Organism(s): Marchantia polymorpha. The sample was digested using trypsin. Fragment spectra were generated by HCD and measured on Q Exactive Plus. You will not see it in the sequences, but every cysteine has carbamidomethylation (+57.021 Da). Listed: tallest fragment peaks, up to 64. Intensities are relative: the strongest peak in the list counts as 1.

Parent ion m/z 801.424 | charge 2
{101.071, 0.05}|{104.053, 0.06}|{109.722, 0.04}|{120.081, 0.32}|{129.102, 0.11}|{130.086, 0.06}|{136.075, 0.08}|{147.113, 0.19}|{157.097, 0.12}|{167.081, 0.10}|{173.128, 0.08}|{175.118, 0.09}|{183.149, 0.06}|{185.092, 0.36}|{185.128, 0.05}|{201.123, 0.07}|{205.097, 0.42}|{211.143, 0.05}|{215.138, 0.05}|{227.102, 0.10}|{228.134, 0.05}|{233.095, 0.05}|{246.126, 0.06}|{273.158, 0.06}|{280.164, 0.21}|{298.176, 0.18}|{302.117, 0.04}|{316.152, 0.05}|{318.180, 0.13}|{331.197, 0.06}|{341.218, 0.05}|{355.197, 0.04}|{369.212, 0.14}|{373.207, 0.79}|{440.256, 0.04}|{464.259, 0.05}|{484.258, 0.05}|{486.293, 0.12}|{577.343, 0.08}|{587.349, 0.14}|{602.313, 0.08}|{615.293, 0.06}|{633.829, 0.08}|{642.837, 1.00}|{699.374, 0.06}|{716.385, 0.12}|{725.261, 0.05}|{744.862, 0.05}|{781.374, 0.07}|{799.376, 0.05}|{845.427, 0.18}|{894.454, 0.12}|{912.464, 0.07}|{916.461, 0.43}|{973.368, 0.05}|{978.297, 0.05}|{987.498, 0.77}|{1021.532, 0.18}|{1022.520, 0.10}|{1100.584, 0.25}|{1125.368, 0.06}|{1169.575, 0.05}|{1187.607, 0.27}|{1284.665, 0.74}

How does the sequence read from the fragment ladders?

The neutral mass is 1600.833 Da for the 2+ precursor at m/z 801.424.

Series: y; read from: C-terminus; start: water plus a proton (19.018):
y1 147.113: +128.095 = K
y3 373.207: +226.094 = possibly E + P
y4 486.293: +113.086 = L/I
y6 716.385: +230.092 = possibly E + T, or M + V
y7 845.427: +129.042 = E
y8 916.461: +71.034 = A
y9 987.498: +71.037 = A
y10 1100.584: +113.086 = L/I
y11 1187.607: +87.023 = S
y12 1284.665: +97.058 = P
Final y -> MH+: 317.18 = an unread stretch

b series read N-terminus first; origin at a proton (1.007):
b2 205.097: +204.090 = possibly F + G
b3 318.180: +113.083 = L/I

So far the sequence reads (204.090 Da)LPSLAAE(230.092 Da)L(226.094 Da)K, with masses in place of the unread parts. Any L could be I.

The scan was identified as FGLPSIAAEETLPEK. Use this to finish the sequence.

FG accounts for the 204.090 gap (calc. 204.090).
ET accounts for the 230.092 gap (calc. 230.090).
PE accounts for the 226.094 gap (calc. 226.095).
Whole peptide: calculated 1600.835 Da, measured 1600.833.

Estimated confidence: confident
What each peak is: 147.113: y1, 373.207: y3, 486.293: y4, 716.385: y6, 845.427: y7, 916.461: y8, 987.498: y9, 1100.584: y10, 1187.607: y11, 1284.665: y12, 642.837: y12^2+, 699.374: y13^2+, 205.097: b2, 318.180: b3, 129.102: y1-H2O, 130.086: y1-NH3, 355.197: y3-H2O, 633.829: y12-H2O^2+, 484.258: b5-H2O, 157.097: int(PS-CO), 167.081: int(PS-H2O), 173.128: int(SI-CO), 183.149: int(LP-CO), 185.092: int(PS), 185.128: int(IA), 201.123: int(SI), 211.143: int(LP), 215.138: int(TL), 227.102: int(PE), 280.164: int(LPS-H2O), 298.176: int(LPS), 369.212: int(PSIA), 120.081: Imm-F